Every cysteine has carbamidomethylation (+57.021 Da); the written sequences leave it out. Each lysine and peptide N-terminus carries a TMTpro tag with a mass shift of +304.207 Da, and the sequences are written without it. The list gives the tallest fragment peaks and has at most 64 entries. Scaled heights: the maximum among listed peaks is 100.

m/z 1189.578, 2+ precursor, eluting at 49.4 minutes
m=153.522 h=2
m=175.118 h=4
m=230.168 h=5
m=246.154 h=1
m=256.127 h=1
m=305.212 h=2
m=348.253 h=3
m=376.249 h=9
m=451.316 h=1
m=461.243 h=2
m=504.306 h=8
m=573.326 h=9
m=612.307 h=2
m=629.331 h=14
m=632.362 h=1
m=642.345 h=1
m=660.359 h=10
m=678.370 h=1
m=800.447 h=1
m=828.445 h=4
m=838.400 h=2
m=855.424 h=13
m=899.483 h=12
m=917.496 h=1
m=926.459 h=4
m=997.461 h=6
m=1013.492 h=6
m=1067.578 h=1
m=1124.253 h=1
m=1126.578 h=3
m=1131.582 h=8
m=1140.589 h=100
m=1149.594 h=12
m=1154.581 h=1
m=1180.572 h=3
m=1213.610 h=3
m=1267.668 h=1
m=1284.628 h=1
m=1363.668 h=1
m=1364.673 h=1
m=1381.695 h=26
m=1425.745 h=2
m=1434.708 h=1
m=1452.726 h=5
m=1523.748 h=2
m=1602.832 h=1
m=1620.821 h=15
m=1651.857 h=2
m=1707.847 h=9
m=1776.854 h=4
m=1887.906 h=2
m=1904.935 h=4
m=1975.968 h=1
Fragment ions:
175.118	y1
246.154	y2
256.127	int(SPA)
305.212	intact tag
348.253	a1
376.249	b1
461.243	y4
504.306	b2
573.326	b3-H3PO4
612.307	y6-NH3
629.331	y6
660.359	b4-H3PO4
828.445	b6-H3PO4
838.400	y8-NH3
855.424	y8
899.483	b7-H3PO4
926.459	y9
997.461	b7
1013.492	y10
1067.578	b9-H3PO4
1126.578	y11
1140.589	prec-H3PO4++
1180.572	prec-H2O++
1213.610	y12
1364.673	y14-NH3
1381.695	y14
1425.745	b13-H3PO4
1452.726	y15
1620.821	y17
1651.857	b15-H3PO4
1707.847	y18
1904.935	y20-H3PO4
Putative peptide: AQS[Phospho]SPAAPASLSAPEPASQAR
Confidence: fair, 80%
Also possible: AQSS[Phospho]PAAPASLSAPEPASQAR (speculative, 15%)
Species: Homo sapiens

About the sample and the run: The study's record names Homo sapiens and Bos taurus. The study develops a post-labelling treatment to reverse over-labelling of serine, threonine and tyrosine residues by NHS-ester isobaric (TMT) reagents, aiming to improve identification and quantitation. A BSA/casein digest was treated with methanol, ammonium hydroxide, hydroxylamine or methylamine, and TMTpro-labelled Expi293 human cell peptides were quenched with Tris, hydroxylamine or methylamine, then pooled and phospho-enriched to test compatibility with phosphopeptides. Conditions of this sample: strain: Expi293; material: cell line tryptic peptides; treatment: pooled quench conditions; extract: phosphopeptide enriched (Zr IMAC); pooled channels: Tris, hydroxylamine, methylamine quench. Proteolytic enzyme: trypsin. Spectra from Orbitrap Ascend, fragmentation method HCD.